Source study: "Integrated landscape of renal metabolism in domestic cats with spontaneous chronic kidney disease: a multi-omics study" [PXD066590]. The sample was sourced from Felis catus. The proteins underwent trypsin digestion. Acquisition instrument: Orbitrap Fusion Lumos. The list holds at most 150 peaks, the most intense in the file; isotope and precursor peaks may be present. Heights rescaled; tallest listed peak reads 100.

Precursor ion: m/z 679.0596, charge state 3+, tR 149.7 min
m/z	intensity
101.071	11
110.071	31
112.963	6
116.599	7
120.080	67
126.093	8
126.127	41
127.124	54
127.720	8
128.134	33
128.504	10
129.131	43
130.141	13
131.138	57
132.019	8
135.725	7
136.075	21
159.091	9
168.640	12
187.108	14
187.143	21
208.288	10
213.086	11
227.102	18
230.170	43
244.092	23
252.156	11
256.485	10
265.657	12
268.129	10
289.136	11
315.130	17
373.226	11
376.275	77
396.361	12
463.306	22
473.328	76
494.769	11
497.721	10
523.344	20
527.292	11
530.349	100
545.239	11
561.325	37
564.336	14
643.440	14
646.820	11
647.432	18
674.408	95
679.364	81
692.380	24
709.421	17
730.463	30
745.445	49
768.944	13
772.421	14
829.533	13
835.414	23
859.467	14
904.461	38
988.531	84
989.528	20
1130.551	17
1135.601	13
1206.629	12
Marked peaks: y1 +K[TMT6plex] at 376.275 | y2 +P at 473.328 | y3 +G at 530.349 | y5 +SL at 730.463 | y6 +V at 829.533 | b3 +[TMT6plex]-MTV at 561.325 | b4 +L at 674.408 | b5 +A at 745.445 | b7 +QD at 988.531 | b8 +F at 1135.601 | b9 +A at 1206.629 | int VS at 187.108 | int QD at 244.092 | int AQD at 315.130 | imm(Q) at 101.071 | imm(F) at 120.080 | whole tag at 230.170 | reporter at 126.127 | reporter at 127.124 | reporter at 128.134 | reporter at 129.131 | reporter at 130.141 | reporter at 131.138 | b7 13C at 989.528
Ranked matches:
#1 [TMT6plex]-MTVLAQDFAVSLGPK[TMT6plex] - 0.99
Modifications: a TMT 6/10/11-plex tag on the N-terminus and a TMT 6/10/11-plex tag on K15
Theoretical neutral mass: 2034.1589 Da
Matched intensity: 61%
Cleavages seen: 10 of 14
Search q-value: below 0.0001
Order not shown by the fragments: M1-V3, Q6-D7, S11-L12